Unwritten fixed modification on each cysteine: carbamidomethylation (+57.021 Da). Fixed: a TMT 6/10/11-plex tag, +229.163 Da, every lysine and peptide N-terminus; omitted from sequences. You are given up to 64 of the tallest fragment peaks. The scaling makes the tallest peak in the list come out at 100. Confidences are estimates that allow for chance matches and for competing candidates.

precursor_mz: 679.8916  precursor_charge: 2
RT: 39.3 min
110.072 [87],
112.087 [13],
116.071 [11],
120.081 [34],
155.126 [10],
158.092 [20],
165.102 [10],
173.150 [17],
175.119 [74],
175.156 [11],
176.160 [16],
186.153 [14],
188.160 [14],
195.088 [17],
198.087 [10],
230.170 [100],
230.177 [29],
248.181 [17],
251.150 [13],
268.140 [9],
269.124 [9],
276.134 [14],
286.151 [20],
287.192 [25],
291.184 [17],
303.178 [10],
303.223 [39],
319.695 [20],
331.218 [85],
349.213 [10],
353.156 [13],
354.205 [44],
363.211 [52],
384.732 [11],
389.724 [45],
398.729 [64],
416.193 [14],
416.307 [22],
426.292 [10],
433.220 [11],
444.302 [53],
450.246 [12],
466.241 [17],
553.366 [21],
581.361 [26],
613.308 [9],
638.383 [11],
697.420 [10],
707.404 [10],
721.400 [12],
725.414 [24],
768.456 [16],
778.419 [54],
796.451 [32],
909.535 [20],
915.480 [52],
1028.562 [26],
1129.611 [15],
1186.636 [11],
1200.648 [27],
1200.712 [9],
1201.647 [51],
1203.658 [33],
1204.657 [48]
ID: TLHGSALFQR [99%]
Modified residues: only the fixed ones
Calculated monoisotopic mass: 1357.7669 Da
Error: +1.3 ppm
Matched intensity: 70%
Cleavages seen: 9 of 9
Protein match: Polyribonucleotide nucleotidyltransferase 1, mitochondrial (PNPT1, Q8TCS8)
Protein positions: 379-388
Species: Homo sapiens
Marked peaks: 110.072 H immonium, 112.087 R-NH3 immonium, 120.081 F immonium, 158.092 y1-NH3, 175.119 y1, 195.088 int HG, 230.170 tag ion, 251.150 int LH, 276.134 int FQ, 286.151 y2-NH3, 303.178 y2, 303.223 a1, 331.218 b1, 353.156 int HGSA, 354.205 b5-H2O^2, 363.211 b5^2, 389.724 b6-H2O^2, 398.729 b6^2, 416.307 a2, 426.292 b2-H2O, 433.220 y3-NH3, 444.302 b2, 450.246 y3, 553.366 a3, 581.361 b3, 638.383 b4, 697.420 a5, 707.404 b5-H2O, 721.400 y6, 725.414 b5, 768.456 a6, 778.419 y7, 796.451 b6, 909.535 b7, 915.480 y8, 1028.562 y9

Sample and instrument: Sample species: Homo sapiens. Enzyme used for proteolysis: trypsin. How were the spectra acquired? On Q Exactive HF, using HCD.